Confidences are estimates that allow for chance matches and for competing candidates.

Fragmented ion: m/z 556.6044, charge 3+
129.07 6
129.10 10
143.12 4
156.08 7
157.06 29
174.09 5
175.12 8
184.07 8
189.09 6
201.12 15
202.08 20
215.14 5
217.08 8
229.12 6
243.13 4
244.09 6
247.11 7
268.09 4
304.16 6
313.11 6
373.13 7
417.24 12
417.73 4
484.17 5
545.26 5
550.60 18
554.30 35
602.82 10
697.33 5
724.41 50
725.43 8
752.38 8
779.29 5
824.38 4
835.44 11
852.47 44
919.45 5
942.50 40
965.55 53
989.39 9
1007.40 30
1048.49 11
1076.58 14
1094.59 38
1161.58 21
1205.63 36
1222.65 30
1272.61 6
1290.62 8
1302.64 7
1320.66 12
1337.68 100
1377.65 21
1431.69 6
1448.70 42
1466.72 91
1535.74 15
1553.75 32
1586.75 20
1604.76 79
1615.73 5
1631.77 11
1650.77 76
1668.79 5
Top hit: [Carbamidomethyl]-GSEDQELQGLHLER
Estimated confidence: likely
Observed mass: 1666.791 Da
Fragment ions:
129.07 6 unknown
129.10 10 unknown
143.12 4 unknown
156.08 7 unknown
157.06 29 unknown
174.09 5 a2
175.12 8 y1
184.07 8 b2-H2O
189.09 6 internal SE-CO
201.12 15 unknown
202.08 20 b2
215.14 5 internal EL-CO
217.08 8 internal SE
229.12 6 unknown
243.13 4 internal EL
244.09 6 internal DQ
247.11 7 unknown
268.09 4 unknown
304.16 6 y2
313.11 6 b3-H2O
373.13 7 internal EDQ
417.24 12 y3
417.73 4 y7-H2O²⁺
484.17 5 unknown
545.26 5 unknown
550.60 18 precursor-H2O³⁺
554.30 35 y4
602.82 10 y10-H2O²⁺
697.33 5 unknown
724.41 50 y6
725.43 8 unknown
752.38 8 unknown
779.29 5 unknown
824.38 4 unknown
835.44 11 y7-NH3
852.47 44 y7
919.45 5 unknown
942.50 40 unknown
965.55 53 y8
989.39 9 unknown
1007.40 30 unknown
1048.49 11 unknown
1076.58 14 y9-H2O
1094.59 38 y9
1161.58 21 unknown
1205.63 36 y10-NH3
1222.65 30 y10
1272.61 6 unknown
1290.62 8 unknown
1302.64 7 unknown
1320.66 12 y11-NH3
1337.68 100 y11
1377.65 21 unknown
1431.69 6 unknown
1448.70 42 y12-H2O
1466.72 91 y12
1535.74 15 y13-H2O
1553.75 32 y13
1586.75 20 unknown
1604.76 79 unknown
1615.73 5 unknown
1631.77 11 unknown
1650.77 76 unknown
1668.79 5 unknown

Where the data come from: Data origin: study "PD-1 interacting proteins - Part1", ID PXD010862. The sample under study is from Mus musculus. Conditions of this sample: material: CD4+ effector T cells; extract: Strep-Tactin affinity purification of PD-1 complexes. Enzyme: trypsin. Tandem mass spectra were obtained on Orbitrap Fusion Lumos. The peak lists were processed by MaxQuant, which moves fragments of known charge to their 1+ m/z.